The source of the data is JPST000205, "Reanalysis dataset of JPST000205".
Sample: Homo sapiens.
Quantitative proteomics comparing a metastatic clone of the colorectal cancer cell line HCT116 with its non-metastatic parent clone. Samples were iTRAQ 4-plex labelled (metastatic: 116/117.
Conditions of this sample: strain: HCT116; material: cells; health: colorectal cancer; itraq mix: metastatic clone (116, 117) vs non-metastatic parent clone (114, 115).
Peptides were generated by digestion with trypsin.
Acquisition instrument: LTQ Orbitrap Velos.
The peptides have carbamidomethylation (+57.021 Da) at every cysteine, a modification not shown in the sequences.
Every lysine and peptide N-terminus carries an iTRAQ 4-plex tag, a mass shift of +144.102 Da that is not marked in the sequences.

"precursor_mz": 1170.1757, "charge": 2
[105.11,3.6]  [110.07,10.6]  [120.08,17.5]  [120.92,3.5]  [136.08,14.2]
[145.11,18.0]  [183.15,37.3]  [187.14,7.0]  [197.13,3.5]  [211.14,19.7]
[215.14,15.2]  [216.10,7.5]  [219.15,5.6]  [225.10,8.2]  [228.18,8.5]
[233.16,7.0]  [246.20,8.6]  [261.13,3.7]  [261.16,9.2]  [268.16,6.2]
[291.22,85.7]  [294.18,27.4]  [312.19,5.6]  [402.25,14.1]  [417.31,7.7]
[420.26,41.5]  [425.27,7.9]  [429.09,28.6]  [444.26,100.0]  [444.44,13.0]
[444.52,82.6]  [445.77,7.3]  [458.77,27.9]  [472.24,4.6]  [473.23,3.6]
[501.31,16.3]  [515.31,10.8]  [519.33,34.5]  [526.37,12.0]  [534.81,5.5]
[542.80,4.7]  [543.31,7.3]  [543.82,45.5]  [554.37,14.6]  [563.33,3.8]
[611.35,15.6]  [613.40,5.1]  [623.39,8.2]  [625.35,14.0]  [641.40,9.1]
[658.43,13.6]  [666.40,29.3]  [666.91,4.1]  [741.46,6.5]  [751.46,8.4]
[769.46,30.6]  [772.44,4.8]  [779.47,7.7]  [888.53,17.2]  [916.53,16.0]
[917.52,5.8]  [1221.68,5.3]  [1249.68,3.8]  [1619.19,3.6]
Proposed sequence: KHSQFIGYPITLFVEK - very high
Modifications: only the fixed ones
Formula: C104[13C]9H175N24[15N]3O26
Monoisotopic mass: 2338.3415 Da
Precursor error: -2.0 ppm
Explained intensity: 46%
Peak assignments:
[105.11,3.6](n/a)  [110.07,10.6](Imm-H)  [120.08,17.5](Imm-F)  [120.92,3.5](n/a)  [136.08,14.2](Imm-Y)
[145.11,18.0](tag ion)  [183.15,37.3](n/a)  [187.14,7.0](n/a)  [197.13,3.5](n/a)  [211.14,19.7](n/a)
[215.14,15.2](n/a)  [216.10,7.5](n/a)  [219.15,5.6](n/a)  [225.10,8.2](n/a)  [228.18,8.5](n/a)
[233.16,7.0](n/a)  [246.20,8.6](n/a)  [261.13,3.7](n/a)  [261.16,9.2](n/a)  [268.16,6.2](n/a)
[291.22,85.7](y1)  [294.18,27.4](internal PIT-H2O)  [312.19,5.6](internal PIT)  [402.25,14.1](y2-H2O)  [417.31,7.7](b1)
[420.26,41.5](y2)  [425.27,7.9](internal PITL)  [429.09,28.6](n/a)  [444.26,100.0](n/a)  [444.44,13.0](n/a)
[444.52,82.6](n/a)  [445.77,7.3](n/a)  [458.77,27.9](n/a)  [472.24,4.6](n/a)  [473.23,3.6](n/a)
[501.31,16.3](y3-H2O)  [515.31,10.8](n/a)  [519.33,34.5](y3)  [526.37,12.0](a2)  [534.81,5.5](n/a)
[542.80,4.7](n/a)  [543.31,7.3](n/a)  [543.82,45.5](n/a)  [554.37,14.6](b2)  [563.33,3.8](n/a)
[611.35,15.6](n/a)  [613.40,5.1](a3)  [623.39,8.2](b3-H2O)  [625.35,14.0](b8²⁺)  [641.40,9.1](b3)
[658.43,13.6](n/a)  [666.40,29.3](y4)  [666.91,4.1](n/a)  [741.46,6.5](a4)  [751.46,8.4](b4-H2O)
[769.46,30.6](b4)  [772.44,4.8](n/a)  [779.47,7.7](n/a)  [888.53,17.2](a5)  [916.53,16.0](b5)
[917.52,5.8](n/a)  [1221.68,5.3](n/a)  [1249.68,3.8](b8)  [1619.19,3.6](n/a)